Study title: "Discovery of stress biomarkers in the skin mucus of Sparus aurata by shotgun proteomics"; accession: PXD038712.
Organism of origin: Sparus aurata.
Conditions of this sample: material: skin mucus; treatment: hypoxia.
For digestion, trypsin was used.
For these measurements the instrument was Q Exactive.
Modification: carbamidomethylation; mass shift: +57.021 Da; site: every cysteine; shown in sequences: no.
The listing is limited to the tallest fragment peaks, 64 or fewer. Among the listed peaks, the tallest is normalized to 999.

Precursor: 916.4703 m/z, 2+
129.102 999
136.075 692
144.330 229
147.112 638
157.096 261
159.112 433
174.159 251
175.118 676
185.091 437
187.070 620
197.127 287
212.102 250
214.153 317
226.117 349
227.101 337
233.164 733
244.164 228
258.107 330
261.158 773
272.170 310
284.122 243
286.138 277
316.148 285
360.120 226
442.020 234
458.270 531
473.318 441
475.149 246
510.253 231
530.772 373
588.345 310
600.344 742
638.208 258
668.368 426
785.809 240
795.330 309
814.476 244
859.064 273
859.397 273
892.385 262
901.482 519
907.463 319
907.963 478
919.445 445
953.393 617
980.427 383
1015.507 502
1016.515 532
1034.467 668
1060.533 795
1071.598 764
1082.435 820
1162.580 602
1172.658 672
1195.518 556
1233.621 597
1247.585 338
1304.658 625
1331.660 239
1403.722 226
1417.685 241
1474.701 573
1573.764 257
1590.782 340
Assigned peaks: 600.34 (y5), 175.12 (y1), 1172.66 (y11), 907.96 (precursor-NH3 2+), 185.09 (b2), 907.46 (precursor-H2O 2+), 157.10 (a2), 814.48 (y7)
Candidate peptides:
1. SPSSSDVTGSLTLPSIQR, 90%
Modified residues: none
Probably mixed in: QLGEVAAFGGSNIEPSVR (2+), giving 458.27 (y4), 1015.51 (y10), 1162.58 (y11), 1233.62 (y12), 1304.66 (y13), 1403.72 (y14)